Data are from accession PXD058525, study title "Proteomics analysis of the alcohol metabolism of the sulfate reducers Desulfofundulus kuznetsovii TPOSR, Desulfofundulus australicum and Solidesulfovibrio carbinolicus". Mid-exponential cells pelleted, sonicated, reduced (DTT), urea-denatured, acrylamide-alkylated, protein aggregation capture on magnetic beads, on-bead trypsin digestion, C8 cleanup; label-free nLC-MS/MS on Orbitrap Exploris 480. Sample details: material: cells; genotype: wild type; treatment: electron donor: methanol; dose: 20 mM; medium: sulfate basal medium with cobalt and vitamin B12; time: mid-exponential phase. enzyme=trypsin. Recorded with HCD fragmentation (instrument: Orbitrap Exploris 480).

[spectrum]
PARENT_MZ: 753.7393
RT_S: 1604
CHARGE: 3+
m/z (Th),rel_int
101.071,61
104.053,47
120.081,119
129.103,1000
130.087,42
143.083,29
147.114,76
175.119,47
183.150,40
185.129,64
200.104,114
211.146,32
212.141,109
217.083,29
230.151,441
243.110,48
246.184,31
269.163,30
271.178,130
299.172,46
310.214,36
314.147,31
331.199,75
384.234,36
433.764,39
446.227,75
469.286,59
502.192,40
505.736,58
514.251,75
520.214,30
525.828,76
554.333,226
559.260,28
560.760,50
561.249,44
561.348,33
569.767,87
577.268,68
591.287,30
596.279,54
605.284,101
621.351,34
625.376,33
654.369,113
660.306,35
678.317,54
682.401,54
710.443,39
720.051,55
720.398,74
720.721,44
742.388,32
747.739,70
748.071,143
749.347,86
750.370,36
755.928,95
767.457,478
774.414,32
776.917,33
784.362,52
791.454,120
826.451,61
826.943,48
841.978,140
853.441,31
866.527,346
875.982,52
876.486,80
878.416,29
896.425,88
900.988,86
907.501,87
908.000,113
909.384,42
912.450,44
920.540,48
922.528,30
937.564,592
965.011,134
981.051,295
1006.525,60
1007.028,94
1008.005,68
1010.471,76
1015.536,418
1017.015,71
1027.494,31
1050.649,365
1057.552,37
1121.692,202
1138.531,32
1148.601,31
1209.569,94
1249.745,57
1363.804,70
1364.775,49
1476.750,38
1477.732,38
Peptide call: TKTDMTAFNQALAVGRPPNVK
Confidence in the match: 0.99
Other contenders: none
Calculated monoisotopic mass: 2258.1841 Da
Precursor mass error: +5.3 ppm
From protein: Ketose-bisphosphate aldolase (C3Y92_19605, A0A4P6HPT9)
Position in protein: 2-22
Order taken from the database: T1-K2, P17-N19
Explained peaks:
mz,ion
147.114,y1
246.184,y2
554.333,y5
710.443,y6
767.457,y7
384.234,y7^2+
866.527,y8
433.764,y8^2+
937.564,y9
469.286,y9^2+
1050.649,y10
525.828,y10^2+
1121.692,y11
561.348,y11^2+
1249.745,y12
625.376,y12^2+
1363.804,y13
682.401,y13^2+
755.928,y14^2+
791.454,y15^2+
841.978,y16^2+
907.501,y17^2+
965.011,y18^2+
1015.536,y19^2+
230.151,b2
331.199,b3
446.227,b4
577.268,b5
678.317,b6
749.347,b7
896.425,b8
1010.471,b9
505.736,b9^2+
1138.531,b10
569.767,b10^2+
1209.569,b11
605.284,b11^2+
853.441,b16^2+
129.103,y1-H2O
130.087,y1-NH3
920.540,y9-NH3
1006.525,y19-H2O^2+
1007.028,y19-NH3^2+
212.141,b2-H2O
559.260,b5-H2O
660.306,b6-H2O
878.416,b8-H2O
560.760,b10-H2O^2+
561.249,b10-NH3^2+
596.279,b11-H2O^2+
747.739,precursor-H2O^3+
748.071,precursor-NH3^3+
185.129,internal-AL
217.083,internal-TD
243.110,internal-NQ
314.147,internal-NQA
101.071,Q immonium
104.053,M immonium
120.081,F immonium
908.000,y17^2+ M+1
Likely co-fragmented peptide: AAGVPIVVAVNKIDKPDANPDR/3 at m/z 753.76, with b2 143.083, y1 175.119, b3 200.104, b4 299.172, y7 784.362, y9 1027.494